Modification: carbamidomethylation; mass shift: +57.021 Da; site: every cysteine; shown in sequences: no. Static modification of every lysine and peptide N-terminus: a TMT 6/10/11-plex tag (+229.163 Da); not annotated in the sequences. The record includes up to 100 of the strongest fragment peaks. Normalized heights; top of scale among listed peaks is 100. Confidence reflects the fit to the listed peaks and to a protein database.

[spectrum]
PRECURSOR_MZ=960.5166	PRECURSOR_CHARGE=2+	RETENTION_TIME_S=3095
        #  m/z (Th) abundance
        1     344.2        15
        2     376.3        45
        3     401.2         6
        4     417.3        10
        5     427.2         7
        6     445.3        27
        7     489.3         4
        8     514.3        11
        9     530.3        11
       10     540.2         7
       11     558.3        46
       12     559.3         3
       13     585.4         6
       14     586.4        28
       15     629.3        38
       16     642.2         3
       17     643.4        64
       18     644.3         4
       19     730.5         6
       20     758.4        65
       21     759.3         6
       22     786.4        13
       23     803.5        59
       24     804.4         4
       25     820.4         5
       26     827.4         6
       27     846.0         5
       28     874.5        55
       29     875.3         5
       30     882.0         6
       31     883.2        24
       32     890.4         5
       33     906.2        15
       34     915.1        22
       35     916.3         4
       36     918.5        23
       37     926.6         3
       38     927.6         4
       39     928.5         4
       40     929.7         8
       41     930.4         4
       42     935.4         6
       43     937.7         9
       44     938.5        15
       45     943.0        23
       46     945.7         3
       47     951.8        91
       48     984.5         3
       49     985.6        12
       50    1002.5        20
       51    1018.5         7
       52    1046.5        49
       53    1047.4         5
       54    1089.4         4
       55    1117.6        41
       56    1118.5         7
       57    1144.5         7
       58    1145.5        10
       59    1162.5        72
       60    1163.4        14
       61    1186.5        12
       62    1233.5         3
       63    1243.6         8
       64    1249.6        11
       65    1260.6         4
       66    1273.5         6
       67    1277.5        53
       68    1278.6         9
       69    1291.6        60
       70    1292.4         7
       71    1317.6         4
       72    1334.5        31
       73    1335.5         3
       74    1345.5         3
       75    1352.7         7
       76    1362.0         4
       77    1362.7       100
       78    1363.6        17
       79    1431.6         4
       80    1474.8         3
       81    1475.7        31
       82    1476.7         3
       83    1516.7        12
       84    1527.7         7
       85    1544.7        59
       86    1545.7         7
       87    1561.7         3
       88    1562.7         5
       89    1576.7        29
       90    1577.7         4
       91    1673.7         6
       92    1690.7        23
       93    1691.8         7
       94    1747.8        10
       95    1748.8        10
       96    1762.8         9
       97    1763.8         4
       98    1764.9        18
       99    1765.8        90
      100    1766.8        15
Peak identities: y1 at 376.3; y2 at 489.3; y3 at 586.4; y4 at 643.4; y5 at 803.5; y6 at 874.5; y7 at 1002.5; y8 at 1162.5; y9 at 1291.6; y10 at 1362.7; y11 at 1475.7; y12 at 1576.7; b1 at 344.2; b2 at 445.3; b3 at 558.3; b4 at 629.3; b5 at 758.4; b6 at 918.5; b7 at 1046.5; b8 at 1117.6; b9 at 1277.5; b10 at 1334.5; b11 at 1431.6; b12 at 1544.7; y5-NH3 at 786.4; y7-NH3 at 985.6; y8-H2O at 1144.5; y8-NH3 at 1145.5; y9-H2O at 1273.5; y10-NH3 at 1345.5; b2-H2O at 427.2; b3-H2O at 540.2; b9-NH3 at 1260.6; b10-NH3 at 1317.6; b12-NH3 at 1527.7; a2 at 417.3; a3 at 530.3; a5 at 730.5; a6 at 890.4; a7 at 1018.5; a9 at 1249.6; a12 at 1516.7; parent-H2O^2 at 951.8; b3 iso1 at 559.3; y4 iso1 at 644.3; b5 iso1 at 759.3; y5 iso1 at 804.4; y6 iso1 at 875.3; b7 iso1 at 1047.4; b8 iso1 at 1118.5; y8 iso1 at 1163.4; b9 iso1 at 1278.6; y9 iso1 at 1292.4; b10 iso1 at 1335.5; y10 iso1 at 1363.6; y11 iso1 at 1476.7; b12 iso1 at 1545.7; y12 iso1 at 1577.7
Candidate peptides: {"NTIAECQACGPLK": 0.99}
Elemental formula: C75[13C]8H140N20[15N]2O25S2; Monoisotopic mass: 1919.0010 Da; Share of listed intensity explained: 75%; Protein: Thrombospondin-4 (THBS4, P35443); Protein positions: 253-265; Measured neutral mass: 1919.019 Da

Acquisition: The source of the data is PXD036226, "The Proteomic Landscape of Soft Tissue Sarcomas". Source organism: Homo sapiens. Protease for the digest: trypsin. Spectra were recorded on Orbitrap Fusion Lumos using CID fragmentation. MS2 resolution: low (0.5 m/z tolerance).